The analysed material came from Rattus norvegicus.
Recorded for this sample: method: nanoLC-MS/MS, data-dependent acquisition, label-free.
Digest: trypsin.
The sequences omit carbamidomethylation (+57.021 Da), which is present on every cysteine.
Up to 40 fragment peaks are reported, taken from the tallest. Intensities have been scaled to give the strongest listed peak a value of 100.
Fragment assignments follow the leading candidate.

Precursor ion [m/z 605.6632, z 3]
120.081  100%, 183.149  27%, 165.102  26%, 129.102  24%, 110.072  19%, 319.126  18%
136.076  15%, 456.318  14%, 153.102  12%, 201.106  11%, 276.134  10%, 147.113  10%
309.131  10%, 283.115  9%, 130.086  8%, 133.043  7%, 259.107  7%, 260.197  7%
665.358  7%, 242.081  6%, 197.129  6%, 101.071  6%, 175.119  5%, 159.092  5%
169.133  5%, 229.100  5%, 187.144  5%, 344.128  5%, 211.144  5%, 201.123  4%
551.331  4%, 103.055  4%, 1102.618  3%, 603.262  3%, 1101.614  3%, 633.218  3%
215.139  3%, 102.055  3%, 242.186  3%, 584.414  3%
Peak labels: y1 (147.11) | y2 (260.20) | y4 (456.32) | y5 (584.41) | y10 (1101.61) | y12++ (665.36) | b2 (276.13) | y1-H2O (129.10) | y1-NH3 (130.09) | y2-H2O (242.19) | b2-NH3 (259.11) | internal PMD (344.13) | internal PMDSSD (633.22) | immonium Q (101.07) | immonium F (120.08) | y10 isotope (1102.62)
Suggested sequence: FQPIPMDSSDLKPVLK (confidence 90%)
Formula: C83H135N19O24S
Calculated monoisotopic mass: 1813.9648 Da
Intensity explained: 49%
Bond coverage: 7 of 15